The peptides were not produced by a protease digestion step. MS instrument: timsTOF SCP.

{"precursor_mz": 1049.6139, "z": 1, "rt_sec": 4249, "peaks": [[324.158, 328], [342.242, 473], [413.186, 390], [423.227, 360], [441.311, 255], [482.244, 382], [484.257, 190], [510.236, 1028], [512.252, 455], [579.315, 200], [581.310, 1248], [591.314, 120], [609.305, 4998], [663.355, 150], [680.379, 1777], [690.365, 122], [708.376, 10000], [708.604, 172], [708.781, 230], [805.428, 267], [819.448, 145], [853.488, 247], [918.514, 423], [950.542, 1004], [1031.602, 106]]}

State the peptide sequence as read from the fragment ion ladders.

The precursor is at m/z 1049.6139, its charge is 1+, and its neutral mass is 1048.607 Da.

y series (read from the C-terminus; start 19.018, water plus a proton):
y? 342.242: +323.224 = a stretch of undetermined residues
y? 441.311: +99.069 = V
y? 853.488: +412.177 = a stretch of undetermined residues
y? 950.542: +97.054 = P
Delta mass, final y ion to intact peptide (MH+): 99.07 = V

b ions read from the N-terminal end; the starting point is a proton (1.007):
b? 423.227: +422.220 = a stretch of undetermined residues
b? 609.305: +186.078 = W
b? 708.376: +99.071 = V
b? 805.428: +97.052 = P
b? 918.514: +113.086 = L/I
Delta (MH+ - H2O - last b): 113.09 = L/I

Across the two ladders, b 423.227 to the complement of y 853.488: 226.09 = a mass that would fit E + P

What the steps support is VP{226.09}WVPLL; they leave the rest open. L is written for L/I.

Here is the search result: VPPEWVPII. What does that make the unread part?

226.09 = PE (calculated 226.095)
The whole peptide comes to 1048.596 Da, against 1048.607 measured.

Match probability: 99%
Ion assignments: [(324.158, "internal-PPE"), (342.242, "y3"), (413.186, "internal-PEW"), (423.227, "b4"), (441.311, "y4"), (510.236, "internal-PPEW"), (512.252, "internal-PEWV"), (581.310, "a5"), (609.305, "b5"), (680.379, "a6"), (690.365, "b6-H2O"), (708.376, "b6"), (805.428, "b7"), (853.488, "y7"), (918.514, "b8"), (950.542, "y8"), (1031.602, "prec-H2O")]